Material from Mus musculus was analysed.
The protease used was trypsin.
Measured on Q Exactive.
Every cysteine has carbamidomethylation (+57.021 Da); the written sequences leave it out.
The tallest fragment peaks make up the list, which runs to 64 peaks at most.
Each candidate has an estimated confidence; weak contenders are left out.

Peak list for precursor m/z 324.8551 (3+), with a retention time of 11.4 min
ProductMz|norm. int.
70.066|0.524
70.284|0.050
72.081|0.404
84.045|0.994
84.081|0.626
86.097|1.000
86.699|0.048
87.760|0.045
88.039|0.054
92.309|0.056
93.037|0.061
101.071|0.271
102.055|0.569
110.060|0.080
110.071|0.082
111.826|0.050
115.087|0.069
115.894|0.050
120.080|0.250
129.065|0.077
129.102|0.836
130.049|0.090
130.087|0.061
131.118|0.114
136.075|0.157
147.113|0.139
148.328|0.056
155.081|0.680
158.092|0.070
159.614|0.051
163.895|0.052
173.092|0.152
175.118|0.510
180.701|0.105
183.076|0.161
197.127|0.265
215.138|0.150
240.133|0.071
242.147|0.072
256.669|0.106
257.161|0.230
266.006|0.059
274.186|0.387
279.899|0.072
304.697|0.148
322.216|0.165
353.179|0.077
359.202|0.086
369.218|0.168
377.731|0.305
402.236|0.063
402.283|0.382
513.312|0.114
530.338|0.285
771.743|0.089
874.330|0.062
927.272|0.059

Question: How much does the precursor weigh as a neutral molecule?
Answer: In daltons, 971.543, from (m/z − 1.00728) × 3.

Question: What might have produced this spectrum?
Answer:
#1 EAELQKVR, probability 99%

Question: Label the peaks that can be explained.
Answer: {"Imm-V": 72.081, "Imm-E-H2O": 84.045, "Imm-K-NH3": 84.081, "Imm-L/I": 86.097, "Imm-Q": 101.071, "a1": 102.055, "y1-NH3": 158.092, "a2": 173.092, "y1": 175.118, "b2-H2O": 183.076, "y2-NH3": 257.161, "y2": 274.186, "y5++": 322.216, "y6-H2O++": 377.731, "y3": 402.283, "y4-NH3": 513.312, "y4": 530.338}

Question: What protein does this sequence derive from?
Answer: Eukaryotic translation initiation factor 3 subunit A (Eif3a, P23116), residues 598 to 605.

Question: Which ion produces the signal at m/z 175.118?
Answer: m/z 175.118 represents y1, namely the last residue (R), charge 1+.

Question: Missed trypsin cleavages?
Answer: Number missed: 1, directly after K6.